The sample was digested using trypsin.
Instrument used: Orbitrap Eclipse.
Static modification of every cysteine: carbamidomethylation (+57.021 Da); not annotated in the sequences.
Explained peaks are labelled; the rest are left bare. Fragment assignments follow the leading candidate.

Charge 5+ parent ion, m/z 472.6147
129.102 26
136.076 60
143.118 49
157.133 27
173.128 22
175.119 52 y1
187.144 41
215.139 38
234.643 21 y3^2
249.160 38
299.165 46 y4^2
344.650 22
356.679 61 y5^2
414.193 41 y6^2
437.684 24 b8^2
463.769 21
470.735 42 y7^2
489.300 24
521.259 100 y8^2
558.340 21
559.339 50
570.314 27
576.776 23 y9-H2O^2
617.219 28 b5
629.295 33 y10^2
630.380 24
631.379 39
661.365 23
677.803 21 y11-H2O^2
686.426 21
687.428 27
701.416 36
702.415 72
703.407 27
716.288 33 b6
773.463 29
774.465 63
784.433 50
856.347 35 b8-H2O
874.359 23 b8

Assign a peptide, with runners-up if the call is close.
CM[Oxidation]HTAVASIDSETLDDEHRR (99%)